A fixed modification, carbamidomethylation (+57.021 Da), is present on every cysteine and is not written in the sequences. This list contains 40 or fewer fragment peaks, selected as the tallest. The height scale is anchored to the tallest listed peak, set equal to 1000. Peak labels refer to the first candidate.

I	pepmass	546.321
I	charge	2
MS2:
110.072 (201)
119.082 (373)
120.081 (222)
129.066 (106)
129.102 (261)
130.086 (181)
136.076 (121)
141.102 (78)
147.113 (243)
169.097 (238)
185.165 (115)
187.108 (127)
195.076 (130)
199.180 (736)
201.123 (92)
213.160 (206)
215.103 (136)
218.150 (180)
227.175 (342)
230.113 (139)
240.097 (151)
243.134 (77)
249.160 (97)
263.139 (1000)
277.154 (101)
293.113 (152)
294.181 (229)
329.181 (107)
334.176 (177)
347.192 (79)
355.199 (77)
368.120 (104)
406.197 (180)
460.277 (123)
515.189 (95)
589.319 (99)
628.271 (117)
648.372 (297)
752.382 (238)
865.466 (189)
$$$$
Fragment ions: 199.180 a2 | 227.175 b2 | 129.102 y1-H2O | 147.113 y1 | 752.382 y6 | 865.466 y7 | 130.086 y1-NH3 | 406.197 internal IYE | 218.150 y2 | 460.277 y4 | 136.076 immonium Y | 329.181 y3-H2O | 589.319 y5 | 201.123 y2-NH3 | 347.192 y3
Candidates:
#1 LLIYELEAK (confidence 99%)
Molecular formula: C52H86N10O15
Calculated mass: 1090.6274 Da
Cleavages seen: 7 of 8
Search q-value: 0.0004
Residues the ladder does not order: none

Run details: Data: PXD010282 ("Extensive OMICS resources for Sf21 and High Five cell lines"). Organisms in this study: Spodoptera frugiperda and Trichoplusia ni. Recorded for this sample: strain: Sf21; material: cells; extract: tryptic peptides, high pH reversed-phase prefractionated; method: MaxQuant Andromeda peak list, HCD FTMS. Enzymatic digestion was performed using trypsin. Processing: isotope clusters collapsed and converted to charge 1; other peaks left as measured.